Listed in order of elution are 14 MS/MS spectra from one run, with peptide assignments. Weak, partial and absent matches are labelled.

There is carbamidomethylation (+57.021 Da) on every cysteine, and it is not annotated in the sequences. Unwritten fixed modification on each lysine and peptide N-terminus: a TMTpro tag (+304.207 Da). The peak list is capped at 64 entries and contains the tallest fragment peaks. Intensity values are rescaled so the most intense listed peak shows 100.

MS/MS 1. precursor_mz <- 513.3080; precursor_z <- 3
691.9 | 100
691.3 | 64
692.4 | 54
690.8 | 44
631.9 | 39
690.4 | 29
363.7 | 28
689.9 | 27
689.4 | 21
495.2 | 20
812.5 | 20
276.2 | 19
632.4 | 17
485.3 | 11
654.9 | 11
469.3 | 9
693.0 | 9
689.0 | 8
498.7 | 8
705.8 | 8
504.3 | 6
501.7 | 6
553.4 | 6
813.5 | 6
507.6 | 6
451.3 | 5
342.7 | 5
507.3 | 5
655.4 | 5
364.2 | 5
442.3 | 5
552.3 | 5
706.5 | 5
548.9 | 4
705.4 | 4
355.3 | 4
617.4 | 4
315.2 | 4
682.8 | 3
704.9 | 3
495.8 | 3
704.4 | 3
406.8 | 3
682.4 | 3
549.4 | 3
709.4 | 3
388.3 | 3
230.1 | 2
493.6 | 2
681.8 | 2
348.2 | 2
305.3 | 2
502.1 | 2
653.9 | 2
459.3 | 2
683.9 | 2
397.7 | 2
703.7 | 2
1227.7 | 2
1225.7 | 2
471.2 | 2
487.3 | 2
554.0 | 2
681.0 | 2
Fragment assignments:
m/z 451.3: y1 +K
m/z 812.5: y4 +PYT
m/z 406.8: y4++
m/z 548.9: y7++ +AGR
m/z 442.3: b1 +H
m/z 363.7: b4++ +AGR
m/z 495.2: b2-H2O
m/z 813.5: y4 M+1
ID: HAGRPYTK (high)
Modified residues: only the fixed ones
Intensity explained: 13%
Cleavages seen: 3 of 7

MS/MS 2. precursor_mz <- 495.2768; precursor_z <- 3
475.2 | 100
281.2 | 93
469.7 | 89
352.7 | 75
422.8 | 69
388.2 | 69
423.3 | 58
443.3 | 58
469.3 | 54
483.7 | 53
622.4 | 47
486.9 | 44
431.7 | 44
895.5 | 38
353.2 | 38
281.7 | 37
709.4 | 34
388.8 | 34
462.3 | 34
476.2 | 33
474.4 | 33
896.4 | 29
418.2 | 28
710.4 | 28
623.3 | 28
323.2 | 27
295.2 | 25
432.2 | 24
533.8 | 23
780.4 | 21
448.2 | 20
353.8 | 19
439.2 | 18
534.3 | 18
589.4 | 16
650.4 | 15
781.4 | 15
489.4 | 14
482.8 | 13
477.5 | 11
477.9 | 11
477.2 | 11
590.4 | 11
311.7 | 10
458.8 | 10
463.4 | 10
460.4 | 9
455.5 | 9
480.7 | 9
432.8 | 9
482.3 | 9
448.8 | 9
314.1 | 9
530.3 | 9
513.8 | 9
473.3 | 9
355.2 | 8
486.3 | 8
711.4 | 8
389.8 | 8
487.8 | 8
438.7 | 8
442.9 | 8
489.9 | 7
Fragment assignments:
m/z 388.2: y4
m/z 475.2: y5 +S
m/z 622.4: y6 +F
m/z 311.7: y6++
m/z 709.4: y7 +S
m/z 355.2: y7++
m/z 469.7: y10++ +ATG
m/z 431.7: b7++
m/z 422.8: b7-H2O++
m/z 589.4: a4
m/z 489.4: prec-H2O+++
m/z 476.2: y5 M+1
ID: AVAATGSFSAAAR (very low)

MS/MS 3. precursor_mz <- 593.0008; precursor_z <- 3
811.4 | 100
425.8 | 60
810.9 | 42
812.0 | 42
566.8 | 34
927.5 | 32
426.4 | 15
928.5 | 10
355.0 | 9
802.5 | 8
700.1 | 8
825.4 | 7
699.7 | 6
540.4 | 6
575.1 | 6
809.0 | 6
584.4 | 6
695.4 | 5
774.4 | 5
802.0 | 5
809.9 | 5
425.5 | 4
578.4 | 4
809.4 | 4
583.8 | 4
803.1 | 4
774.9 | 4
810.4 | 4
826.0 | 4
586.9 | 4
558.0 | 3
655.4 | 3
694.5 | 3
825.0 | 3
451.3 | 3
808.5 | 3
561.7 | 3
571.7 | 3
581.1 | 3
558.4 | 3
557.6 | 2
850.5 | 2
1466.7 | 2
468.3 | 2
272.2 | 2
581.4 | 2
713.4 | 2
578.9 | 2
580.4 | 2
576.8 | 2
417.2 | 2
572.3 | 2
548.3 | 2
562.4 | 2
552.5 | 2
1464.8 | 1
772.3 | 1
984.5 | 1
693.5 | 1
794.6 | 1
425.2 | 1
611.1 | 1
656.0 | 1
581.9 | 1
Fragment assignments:
m/z 850.5: y4
m/z 425.8: y4++
m/z 655.4: y9++
m/z 468.3: b1 +Y
m/z 927.5: b6
m/z 984.5: b7 +G
m/z 802.0: b9++ +WK
m/z 695.4: b4-H2O
m/z 584.4: a3
m/z 928.5: b6 M+1
ID: YGSTVDGWKR (medium)

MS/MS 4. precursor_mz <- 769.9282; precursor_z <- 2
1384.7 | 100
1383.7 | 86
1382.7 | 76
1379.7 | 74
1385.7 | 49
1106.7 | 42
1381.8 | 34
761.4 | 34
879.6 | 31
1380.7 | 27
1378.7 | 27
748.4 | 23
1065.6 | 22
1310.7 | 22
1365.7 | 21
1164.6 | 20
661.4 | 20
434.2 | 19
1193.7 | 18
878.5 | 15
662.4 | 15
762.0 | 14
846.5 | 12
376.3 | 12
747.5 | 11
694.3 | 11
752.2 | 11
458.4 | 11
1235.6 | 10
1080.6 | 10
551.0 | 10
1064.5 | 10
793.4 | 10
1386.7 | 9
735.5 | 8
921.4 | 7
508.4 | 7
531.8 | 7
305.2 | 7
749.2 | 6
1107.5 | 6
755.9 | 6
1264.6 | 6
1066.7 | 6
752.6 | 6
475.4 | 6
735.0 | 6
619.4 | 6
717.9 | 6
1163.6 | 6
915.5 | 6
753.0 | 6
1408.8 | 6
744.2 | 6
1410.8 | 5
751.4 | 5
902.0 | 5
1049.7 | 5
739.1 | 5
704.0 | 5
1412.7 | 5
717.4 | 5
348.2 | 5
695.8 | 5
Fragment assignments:
m/z 694.3: y6
m/z 878.5: y8 +PS
m/z 1064.5: y10 +GE
m/z 1163.6: y11 +V
m/z 376.3: b1 +A
m/z 475.4: b2 +V
m/z 661.4: b4 +GE
m/z 348.2: a1
m/z 761.4: prec-H2O++
ID: AVGEPSTTAFVR (low)

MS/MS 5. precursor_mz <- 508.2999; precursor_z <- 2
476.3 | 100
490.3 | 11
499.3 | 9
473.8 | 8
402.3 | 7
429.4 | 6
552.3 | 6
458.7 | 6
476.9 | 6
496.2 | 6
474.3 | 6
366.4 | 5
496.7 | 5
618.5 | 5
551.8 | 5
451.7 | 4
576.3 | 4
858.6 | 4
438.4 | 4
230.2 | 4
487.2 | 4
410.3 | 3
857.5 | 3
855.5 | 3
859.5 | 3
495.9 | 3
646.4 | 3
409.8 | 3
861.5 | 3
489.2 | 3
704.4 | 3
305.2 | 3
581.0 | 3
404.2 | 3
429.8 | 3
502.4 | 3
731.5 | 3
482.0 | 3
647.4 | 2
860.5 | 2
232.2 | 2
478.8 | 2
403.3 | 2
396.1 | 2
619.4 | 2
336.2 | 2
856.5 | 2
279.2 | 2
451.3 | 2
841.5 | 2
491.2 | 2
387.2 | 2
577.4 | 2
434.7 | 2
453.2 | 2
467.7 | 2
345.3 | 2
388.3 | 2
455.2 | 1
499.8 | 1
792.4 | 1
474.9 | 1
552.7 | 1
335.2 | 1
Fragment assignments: no assignments
ID: unidentified

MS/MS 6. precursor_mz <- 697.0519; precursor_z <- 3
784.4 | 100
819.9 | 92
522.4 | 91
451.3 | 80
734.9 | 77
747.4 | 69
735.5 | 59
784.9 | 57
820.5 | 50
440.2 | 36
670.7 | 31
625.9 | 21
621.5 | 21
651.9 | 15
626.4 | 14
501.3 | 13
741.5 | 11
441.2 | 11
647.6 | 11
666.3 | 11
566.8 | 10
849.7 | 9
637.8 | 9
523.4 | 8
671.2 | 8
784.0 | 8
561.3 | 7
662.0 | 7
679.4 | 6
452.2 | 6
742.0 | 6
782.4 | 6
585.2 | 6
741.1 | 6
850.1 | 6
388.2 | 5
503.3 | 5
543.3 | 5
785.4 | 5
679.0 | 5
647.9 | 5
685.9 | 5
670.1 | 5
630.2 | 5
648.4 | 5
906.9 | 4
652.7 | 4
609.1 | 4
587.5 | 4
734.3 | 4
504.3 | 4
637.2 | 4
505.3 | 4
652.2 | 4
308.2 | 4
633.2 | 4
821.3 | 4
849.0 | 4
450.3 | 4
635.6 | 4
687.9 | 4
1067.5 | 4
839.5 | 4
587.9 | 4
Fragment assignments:
m/z 451.3: y1 +K
m/z 522.4: y2 +A
m/z 621.5: y3 +V
m/z 839.5: y5 +FA
m/z 561.3: b8++
m/z 625.9: b9++ +E
m/z 734.9: b11++ +FA
m/z 784.4: b12++ +V
m/z 819.9: b13++ +A
m/z 503.3: b2-NH3
m/z 452.2: y1 M+1
m/z 523.4: y2 M+1
ID: QSGQTSDIEFAVAK (fairly high)
Modified residues: only the fixed ones
Intensity explained: 46%
Cleavages seen: 5 of 13

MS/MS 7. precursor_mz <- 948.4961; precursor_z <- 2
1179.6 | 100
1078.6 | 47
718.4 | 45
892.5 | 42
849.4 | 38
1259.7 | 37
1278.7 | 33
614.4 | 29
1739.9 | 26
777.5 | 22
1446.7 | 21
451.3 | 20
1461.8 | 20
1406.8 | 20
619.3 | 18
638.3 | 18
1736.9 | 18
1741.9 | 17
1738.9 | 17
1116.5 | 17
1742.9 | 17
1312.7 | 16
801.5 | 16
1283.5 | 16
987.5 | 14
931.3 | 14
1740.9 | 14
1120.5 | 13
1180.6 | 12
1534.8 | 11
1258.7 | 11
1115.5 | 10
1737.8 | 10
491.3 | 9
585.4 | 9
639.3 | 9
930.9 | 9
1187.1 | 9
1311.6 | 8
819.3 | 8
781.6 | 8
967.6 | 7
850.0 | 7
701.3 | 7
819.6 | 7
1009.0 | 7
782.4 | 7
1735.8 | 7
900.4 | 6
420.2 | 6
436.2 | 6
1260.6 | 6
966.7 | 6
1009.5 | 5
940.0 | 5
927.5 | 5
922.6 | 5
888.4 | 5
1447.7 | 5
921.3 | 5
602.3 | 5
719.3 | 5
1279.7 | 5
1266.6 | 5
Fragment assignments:
m/z 585.4: y5
m/z 781.6: y7 +PV
m/z 966.7: y9 +NA
m/z 1258.7: y11 +YE
m/z 436.2: b1 +M
m/z 638.3: b3 +SD
m/z 801.5: b4 +Y
m/z 1115.5: b7 +ENA
m/z 1311.6: b9 +PV
m/z 1078.6: y10-NH3
m/z 639.3: b3 M+1
ID: MSDYENAPVPTIVR (fairly high)
Modified residues: only the fixed ones
Intensity explained: 15%
Cleavages seen: 6 of 13

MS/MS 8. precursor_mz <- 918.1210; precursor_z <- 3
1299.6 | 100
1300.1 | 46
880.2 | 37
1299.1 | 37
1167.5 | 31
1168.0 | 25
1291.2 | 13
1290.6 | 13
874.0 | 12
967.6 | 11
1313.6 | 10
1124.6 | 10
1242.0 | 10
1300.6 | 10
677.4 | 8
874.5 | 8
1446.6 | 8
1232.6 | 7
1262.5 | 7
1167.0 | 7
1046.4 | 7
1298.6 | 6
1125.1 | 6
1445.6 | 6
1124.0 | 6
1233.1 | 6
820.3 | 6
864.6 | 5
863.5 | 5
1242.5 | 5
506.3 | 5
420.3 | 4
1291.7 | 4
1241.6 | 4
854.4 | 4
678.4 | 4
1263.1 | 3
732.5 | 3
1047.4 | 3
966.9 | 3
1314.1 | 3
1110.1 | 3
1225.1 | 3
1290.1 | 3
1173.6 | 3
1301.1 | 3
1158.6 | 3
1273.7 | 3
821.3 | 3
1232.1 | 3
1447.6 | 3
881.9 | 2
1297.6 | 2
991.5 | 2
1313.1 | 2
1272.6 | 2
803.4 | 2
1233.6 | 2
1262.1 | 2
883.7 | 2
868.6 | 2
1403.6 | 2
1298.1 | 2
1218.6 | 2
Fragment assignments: no assignments
ID: not identified

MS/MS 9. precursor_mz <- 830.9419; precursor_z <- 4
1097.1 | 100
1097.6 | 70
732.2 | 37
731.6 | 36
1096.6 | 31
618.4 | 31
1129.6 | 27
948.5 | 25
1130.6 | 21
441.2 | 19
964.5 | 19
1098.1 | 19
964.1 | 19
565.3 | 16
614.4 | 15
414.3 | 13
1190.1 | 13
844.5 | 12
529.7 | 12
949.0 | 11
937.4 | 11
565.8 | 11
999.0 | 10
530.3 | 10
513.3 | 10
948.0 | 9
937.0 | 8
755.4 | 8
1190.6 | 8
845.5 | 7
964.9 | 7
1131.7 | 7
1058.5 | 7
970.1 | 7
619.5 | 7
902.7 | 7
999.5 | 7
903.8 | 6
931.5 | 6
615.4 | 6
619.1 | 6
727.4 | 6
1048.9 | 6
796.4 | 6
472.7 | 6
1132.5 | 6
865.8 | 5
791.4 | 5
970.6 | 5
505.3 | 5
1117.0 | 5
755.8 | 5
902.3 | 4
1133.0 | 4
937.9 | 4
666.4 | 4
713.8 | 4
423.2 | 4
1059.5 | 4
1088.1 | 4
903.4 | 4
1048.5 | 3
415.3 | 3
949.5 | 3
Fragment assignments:
m/z 414.3: y4
m/z 513.3: y5 +V
m/z 614.4: y6 +T
m/z 727.4: y7 +L
m/z 931.5: y9 +GF
m/z 999.0: y21++
m/z 1097.1: y23++ +PV
m/z 731.6: y23+++
m/z 1190.1: y25++ +DA
m/z 505.3: b2 +AE
m/z 618.4: b3 +L
m/z 844.5: b5 +PE
m/z 1129.6: b8 +VDA
m/z 948.0: y20++ or b17++
m/z 415.3: y4 M+1
m/z 615.4: y6 M+1
m/z 845.5: b5 M+1
m/z 1130.6: b8 M+1
ID: AELPEVDAPVTPGAGGEHTVSAGFLTVPAAR (high)
Modified residues: only the fixed ones
Intensity explained: 40%
Cleavages seen: 11 of 30

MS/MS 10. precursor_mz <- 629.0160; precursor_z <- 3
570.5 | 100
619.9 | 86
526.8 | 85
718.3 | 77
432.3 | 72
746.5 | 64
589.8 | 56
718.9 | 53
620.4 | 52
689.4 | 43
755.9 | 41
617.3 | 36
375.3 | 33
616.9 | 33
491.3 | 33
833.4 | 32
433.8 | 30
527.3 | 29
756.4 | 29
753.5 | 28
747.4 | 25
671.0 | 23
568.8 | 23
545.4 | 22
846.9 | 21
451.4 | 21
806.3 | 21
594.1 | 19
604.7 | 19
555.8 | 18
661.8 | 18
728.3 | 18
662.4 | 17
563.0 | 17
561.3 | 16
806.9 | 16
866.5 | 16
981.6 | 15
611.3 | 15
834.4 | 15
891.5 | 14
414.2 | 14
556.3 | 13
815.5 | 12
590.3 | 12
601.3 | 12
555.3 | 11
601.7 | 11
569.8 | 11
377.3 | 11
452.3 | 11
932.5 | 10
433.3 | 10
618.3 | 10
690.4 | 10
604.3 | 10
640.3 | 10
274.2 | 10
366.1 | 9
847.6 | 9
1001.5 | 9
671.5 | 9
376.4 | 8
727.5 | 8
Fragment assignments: no assignments
ID: no reliable match

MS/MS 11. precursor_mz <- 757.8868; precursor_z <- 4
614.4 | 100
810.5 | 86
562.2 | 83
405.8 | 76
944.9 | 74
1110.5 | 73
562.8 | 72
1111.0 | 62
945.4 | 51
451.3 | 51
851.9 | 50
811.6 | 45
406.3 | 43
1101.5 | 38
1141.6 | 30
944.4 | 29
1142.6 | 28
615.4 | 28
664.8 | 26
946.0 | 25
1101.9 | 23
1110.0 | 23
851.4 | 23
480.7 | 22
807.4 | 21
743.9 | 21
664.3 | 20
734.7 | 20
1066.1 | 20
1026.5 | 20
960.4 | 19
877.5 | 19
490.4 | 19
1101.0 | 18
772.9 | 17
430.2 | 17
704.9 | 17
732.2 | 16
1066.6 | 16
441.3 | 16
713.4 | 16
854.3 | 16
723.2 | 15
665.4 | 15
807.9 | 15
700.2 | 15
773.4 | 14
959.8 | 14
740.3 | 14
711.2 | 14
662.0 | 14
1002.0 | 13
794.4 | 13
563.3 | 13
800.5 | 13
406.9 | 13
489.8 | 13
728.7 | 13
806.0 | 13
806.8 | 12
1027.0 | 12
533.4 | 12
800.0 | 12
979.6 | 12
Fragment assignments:
m/z 451.3: y1 +K
m/z 614.4: y2 +Y
m/z 713.4: y3 +V
m/z 810.5: y4 +P
m/z 405.8: y4++
m/z 851.4: y13++
m/z 944.9: y14++ +W
m/z 533.4: b2 +DI
m/z 877.5: b6
m/z 1141.6: b8 +TY
m/z 1110.5: b18++
m/z 615.4: y2 M+1
m/z 811.6: y4 M+1
ID: DISGSLTYWDTSDATTEAPVYK (high)
Modified residues: only the fixed ones
Intensity explained: 35%
Cleavages seen: 8 of 21

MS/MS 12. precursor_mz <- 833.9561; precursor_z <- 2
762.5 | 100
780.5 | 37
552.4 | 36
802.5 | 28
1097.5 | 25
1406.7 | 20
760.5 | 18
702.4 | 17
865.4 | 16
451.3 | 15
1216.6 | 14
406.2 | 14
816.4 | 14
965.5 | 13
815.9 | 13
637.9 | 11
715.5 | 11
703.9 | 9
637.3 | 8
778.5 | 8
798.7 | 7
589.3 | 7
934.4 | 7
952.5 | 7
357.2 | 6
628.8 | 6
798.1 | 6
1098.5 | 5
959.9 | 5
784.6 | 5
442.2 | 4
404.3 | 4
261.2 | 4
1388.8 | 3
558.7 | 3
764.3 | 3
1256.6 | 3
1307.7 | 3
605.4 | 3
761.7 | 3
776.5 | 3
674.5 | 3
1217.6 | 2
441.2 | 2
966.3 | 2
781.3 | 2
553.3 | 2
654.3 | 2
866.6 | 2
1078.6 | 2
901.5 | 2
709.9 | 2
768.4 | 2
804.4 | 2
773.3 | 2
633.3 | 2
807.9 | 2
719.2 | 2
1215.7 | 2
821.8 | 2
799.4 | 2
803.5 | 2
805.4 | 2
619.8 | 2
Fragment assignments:
m/z 451.3: y1 +K
m/z 764.3: y4 +PDT
m/z 901.5: y5 +H
m/z 1216.6: b9
m/z 633.3: b4-H2O
m/z 1097.5: b8-H2O
m/z 552.4: y2 or a3
m/z 1098.5: b8-H2O M+1
m/z 1217.6: b9 M+1
ID: FGAADHPDTK (very low)

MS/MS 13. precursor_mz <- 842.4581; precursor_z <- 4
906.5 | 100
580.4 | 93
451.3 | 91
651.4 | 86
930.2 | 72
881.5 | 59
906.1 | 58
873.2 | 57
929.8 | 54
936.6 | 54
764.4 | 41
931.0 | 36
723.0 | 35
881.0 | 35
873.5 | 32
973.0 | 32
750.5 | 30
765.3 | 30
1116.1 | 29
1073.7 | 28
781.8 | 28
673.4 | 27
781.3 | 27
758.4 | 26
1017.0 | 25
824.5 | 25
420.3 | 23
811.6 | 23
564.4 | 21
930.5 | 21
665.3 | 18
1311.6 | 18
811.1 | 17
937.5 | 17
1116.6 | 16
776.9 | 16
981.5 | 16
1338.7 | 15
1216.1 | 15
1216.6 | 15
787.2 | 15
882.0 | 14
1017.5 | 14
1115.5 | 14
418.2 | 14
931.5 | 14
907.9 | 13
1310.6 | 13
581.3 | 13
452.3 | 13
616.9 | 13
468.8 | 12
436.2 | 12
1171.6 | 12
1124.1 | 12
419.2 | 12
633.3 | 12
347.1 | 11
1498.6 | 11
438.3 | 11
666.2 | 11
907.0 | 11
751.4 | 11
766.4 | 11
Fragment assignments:
m/z 451.3: y1 +K
m/z 580.4: y2 +E
m/z 651.4: y3 +A
m/z 750.5: y4 +V
m/z 936.6: y6 +DA
m/z 723.0: b12++
m/z 981.5: b17++
m/z 1017.0: b18++ +A
m/z 1073.7: b19++ +L
m/z 1124.1: b20++ +T
m/z 1171.6: b21-H2O++
m/z 468.8: y6++ or b6++
m/z 1216.1: b22++ or y22++
m/z 452.3: y1 M+1
m/z 581.3: y2 M+1
m/z 751.4: y4 M+1
m/z 937.5: y6 M+1
ID: SDVCAVPAAGIVAEAM(ox)VALTLADAVAEK (fairly high)
Modified residues: oxidation on M16
Intensity explained: 32%
Cleavages seen: 10 of 27

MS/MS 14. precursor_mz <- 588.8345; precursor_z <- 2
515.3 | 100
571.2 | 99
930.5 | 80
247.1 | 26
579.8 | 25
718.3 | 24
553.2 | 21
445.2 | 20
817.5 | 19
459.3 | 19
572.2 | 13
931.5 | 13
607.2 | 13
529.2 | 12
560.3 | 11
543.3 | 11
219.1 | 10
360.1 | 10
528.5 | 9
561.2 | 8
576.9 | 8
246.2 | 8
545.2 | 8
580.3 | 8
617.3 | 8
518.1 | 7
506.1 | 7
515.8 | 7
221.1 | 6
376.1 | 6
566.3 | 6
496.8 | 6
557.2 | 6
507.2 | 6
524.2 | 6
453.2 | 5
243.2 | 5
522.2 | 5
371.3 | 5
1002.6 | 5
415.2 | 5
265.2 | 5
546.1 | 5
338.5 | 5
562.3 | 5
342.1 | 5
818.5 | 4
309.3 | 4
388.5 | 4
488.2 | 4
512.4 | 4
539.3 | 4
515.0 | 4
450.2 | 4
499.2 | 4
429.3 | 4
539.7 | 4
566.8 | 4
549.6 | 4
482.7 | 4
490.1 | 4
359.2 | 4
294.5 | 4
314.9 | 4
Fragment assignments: no assignments
ID: unassigned

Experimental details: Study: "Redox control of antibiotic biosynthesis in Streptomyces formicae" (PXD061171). The sample was prepared from Streptomyces formicae. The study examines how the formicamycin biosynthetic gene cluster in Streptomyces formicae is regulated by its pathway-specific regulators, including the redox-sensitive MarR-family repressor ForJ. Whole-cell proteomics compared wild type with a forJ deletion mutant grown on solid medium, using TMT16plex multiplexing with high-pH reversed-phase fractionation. Recorded for this sample: material: whole-cell biomass; medium: SFM agar; time: 5 days growth. The protein sample was treated with trypsin for digestion. Instrument: Orbitrap Eclipse (fragmentation by CID). Expect fragment mass errors of up to 0.5 m/z.